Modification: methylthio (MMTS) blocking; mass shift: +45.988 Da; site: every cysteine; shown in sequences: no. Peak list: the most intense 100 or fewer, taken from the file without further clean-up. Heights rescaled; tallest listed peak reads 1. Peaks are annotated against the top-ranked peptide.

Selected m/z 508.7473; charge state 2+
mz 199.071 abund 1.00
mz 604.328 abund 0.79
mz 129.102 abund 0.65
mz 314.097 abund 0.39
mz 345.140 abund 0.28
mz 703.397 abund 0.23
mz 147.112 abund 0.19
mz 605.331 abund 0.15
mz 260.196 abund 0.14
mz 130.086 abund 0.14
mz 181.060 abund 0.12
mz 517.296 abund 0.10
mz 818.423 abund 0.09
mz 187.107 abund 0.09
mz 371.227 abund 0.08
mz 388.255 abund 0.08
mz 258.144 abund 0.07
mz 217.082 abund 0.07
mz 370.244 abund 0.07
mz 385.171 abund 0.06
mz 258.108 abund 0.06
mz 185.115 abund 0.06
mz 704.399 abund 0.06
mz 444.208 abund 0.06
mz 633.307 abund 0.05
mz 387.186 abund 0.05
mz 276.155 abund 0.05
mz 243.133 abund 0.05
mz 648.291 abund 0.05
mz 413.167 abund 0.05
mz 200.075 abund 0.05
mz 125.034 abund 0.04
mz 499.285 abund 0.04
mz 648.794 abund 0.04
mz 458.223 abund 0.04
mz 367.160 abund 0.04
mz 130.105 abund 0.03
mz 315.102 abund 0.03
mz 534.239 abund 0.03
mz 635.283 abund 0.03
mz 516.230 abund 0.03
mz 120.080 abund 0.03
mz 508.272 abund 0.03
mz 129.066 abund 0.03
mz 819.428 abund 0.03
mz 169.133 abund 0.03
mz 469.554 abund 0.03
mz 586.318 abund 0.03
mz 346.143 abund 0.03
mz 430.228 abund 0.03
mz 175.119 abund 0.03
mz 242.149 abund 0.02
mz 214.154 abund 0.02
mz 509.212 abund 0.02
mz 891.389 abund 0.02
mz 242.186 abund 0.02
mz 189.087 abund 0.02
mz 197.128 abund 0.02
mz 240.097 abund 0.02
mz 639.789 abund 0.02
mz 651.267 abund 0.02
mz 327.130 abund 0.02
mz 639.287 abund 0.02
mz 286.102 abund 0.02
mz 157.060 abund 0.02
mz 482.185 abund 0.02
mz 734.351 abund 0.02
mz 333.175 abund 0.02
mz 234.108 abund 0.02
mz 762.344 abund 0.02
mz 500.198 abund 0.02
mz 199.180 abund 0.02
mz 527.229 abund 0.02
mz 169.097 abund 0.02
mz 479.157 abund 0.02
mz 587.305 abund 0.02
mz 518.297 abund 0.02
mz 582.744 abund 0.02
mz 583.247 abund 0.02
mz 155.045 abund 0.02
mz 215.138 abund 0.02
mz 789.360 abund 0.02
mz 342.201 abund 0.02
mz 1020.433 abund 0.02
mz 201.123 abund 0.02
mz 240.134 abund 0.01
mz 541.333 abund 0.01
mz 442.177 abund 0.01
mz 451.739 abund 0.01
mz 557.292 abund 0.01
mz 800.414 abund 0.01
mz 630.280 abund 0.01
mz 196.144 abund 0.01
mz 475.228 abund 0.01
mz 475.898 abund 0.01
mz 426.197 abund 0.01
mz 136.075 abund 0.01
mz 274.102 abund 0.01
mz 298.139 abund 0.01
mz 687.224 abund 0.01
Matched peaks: {"147.112": "y1 +K", "260.196": "y2 +I", "388.255": "y3 +Q", "517.296": "y4 +E", "604.328": "y5 +S", "703.397": "y6 +V", "818.423": "y7 +D", "458.223": "y8(2+) +N[Ammonia-loss]", "199.071": "b2 +TN[Ammonia-loss]", "314.097": "b3 +D", "413.167": "b4 +V", "500.198": "b5 +S", "129.102": "y1-H2O", "130.086": "y1-NH3", "242.186": "y2-H2O", "370.244": "y3-H2O", "371.227": "y3-NH3", "499.285": "y4-H2O", "586.318": "y5-H2O", "587.305": "y5-NH3", "800.414": "y7-H2O", "181.060": "b2-H2O", "482.185": "b5-H2O", "286.102": "a3", "385.171": "a4", "169.097": "internal-VS-H2O", "187.107": "internal-VS", "189.087": "internal-SE-CO", "214.154": "internal-QI-CO", "217.082": "internal-SE", "240.097": "internal-EQ-H2O", "242.149": "internal-QI", "258.108": "internal-EQ", "327.130": "internal-SEQ-H2O", "345.140": "internal-SEQ", "444.208": "internal-VSEQ", "130.105": "y1-H2O 13C", "200.075": "b2 13C", "315.102": "b3 13C", "346.143": "internal-SEQ 13C", "518.297": "y4 13C", "605.331": "y5 13C", "704.399": "y6 13C", "819.428": "y7 13C"}
Peptide candidates:
1) TN[Ammonia-loss]DVSEQIK (75%)
Measured neutral mass: 1015.480 Da

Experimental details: Material from Marchantia polymorpha was analysed. Protein cleavage by trypsin. Instrument: Orbitrap Exploris 480; fragmentation: HCD.